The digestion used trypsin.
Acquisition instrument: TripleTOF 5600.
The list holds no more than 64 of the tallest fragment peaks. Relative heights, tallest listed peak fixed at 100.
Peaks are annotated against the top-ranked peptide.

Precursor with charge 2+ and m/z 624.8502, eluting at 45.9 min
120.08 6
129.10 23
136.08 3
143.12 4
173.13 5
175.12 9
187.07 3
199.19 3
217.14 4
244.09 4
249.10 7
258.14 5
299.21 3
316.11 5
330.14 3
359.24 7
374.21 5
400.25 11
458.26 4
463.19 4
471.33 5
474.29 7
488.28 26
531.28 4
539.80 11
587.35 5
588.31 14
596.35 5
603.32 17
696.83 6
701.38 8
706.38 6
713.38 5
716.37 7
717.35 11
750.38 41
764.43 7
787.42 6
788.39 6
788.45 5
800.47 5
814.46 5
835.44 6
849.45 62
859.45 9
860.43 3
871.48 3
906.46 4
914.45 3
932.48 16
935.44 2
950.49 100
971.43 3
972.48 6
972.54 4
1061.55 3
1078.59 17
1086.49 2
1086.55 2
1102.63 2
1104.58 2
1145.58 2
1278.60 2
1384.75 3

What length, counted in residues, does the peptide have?
11 residues long.

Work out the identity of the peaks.
imm. F: 120.08
a2+: 143.12
y1+: 175.12
internal DEA: 316.11
y3+: 359.24
b4+: 400.25
y4+: 488.28
y9-NH3++: 531.28
y9++: 539.80
y10++: 596.35
y5+: 603.32
y6+: 750.38
y7+: 849.45
y8-H2O+: 932.48
y8+: 950.49
y9-NH3+: 1061.55
y9+: 1078.59

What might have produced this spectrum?
GLKTVFDEAIR
Posterior probability: 99%